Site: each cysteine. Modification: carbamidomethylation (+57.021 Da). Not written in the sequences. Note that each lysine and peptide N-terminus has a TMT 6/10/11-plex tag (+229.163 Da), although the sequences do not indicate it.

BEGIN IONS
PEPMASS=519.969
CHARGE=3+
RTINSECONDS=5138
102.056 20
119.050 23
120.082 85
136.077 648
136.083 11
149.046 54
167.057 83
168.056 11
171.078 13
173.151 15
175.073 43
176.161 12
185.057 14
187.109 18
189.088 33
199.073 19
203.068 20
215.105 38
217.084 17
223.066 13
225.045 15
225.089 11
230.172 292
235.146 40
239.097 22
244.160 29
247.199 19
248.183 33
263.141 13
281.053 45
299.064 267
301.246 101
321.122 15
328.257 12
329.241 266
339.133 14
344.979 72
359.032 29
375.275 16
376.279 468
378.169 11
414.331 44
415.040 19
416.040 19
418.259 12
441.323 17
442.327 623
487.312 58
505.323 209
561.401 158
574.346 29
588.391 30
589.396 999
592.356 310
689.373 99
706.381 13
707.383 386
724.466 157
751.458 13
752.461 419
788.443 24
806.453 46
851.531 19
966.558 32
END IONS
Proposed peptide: VLFYVDSEK
Estimated confidence: almost certain
Not ruled out: none
Mods: only the fixed ones; Elemental formula: C68[13C]8H118N12[15N]2O20; Protein match: Complement component C7 (C7, P10643); Protein positions: 315-323; Precursor neutral mass: 1556.885 Da; Order not shown by the fragments: none
Fragment annotation:
- y1, 376.279
- y2, 505.323
- y3, 592.356
- y4, 707.383
- y5, 806.453
- b1, 329.241
- b2, 442.327
- b3, 589.396
- b4, 752.461
- b5, 851.531
- b6, 966.558
- y2-H2O, 487.312
- y2-H2O++, 244.160
- y3-H2O, 574.346
- y4-H2O, 689.373
- y5-H2O, 788.443
- a1, 301.246
- a2, 414.331
- a3, 561.401
- a4, 724.466
- int DS-CO, 175.073
- int DS-H2O, 185.057
- int VD-CO, 187.109
- int SE-CO, 189.088
- int SE-H2O, 199.073
- int DS, 203.068
- int VD, 215.105
- int SE, 217.084
- int YV-CO, 235.146
- int YV, 263.141
- int YVD, 378.169
- imm. E, 102.056
- imm. F, 120.082
- imm. Y, 136.077
- intact tag, 230.172

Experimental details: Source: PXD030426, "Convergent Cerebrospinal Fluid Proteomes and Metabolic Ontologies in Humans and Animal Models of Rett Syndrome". Organisms in this study: Homo sapiens and Rattus norvegicus. The peptides result from digestion with trypsin. Mass spectrometer: Orbitrap Fusion Lumos. Fragmentation method: HCD.